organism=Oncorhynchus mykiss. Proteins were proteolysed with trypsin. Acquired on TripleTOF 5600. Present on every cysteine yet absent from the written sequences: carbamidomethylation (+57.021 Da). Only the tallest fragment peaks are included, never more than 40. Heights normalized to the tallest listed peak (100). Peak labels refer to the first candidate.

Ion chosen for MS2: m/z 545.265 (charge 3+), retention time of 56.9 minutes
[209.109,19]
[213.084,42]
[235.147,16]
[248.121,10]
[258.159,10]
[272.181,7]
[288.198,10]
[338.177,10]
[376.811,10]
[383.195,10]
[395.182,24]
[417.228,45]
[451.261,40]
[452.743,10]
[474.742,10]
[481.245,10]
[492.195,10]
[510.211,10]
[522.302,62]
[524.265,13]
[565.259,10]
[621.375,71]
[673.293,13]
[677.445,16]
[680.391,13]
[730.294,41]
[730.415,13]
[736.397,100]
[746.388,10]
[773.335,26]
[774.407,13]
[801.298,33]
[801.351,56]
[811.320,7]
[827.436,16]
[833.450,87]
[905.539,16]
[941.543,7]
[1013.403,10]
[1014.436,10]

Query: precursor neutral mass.
Computed: 1632.773 Da. Method: (m/z − 1.00728) × 3.

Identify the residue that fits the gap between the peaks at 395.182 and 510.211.
Difference 115.029, in line with aspartate (D) (residue mass 115.027).

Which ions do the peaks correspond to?
338.18 y2 +YR, 451.26 y3 +L, 522.30 y4 +A, 621.38 y5 +V, 736.40 y6 +D, 833.45 y7 +P, 417.23 y7^2+, 452.74 y8^2+ +A, 395.18 b3 +AHW, 510.21 b4 +D, 730.29 b6 +YG, 1013.40 b9 +APD, 492.20 b4-H2O, 213.08 PD internal, 383.20 APDV internal

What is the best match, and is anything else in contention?
AHWDYGAPDVALYR [secure]

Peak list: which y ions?
y2, y3, y4, y5, y6, y7 and y8.

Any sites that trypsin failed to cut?
No missed cleavages.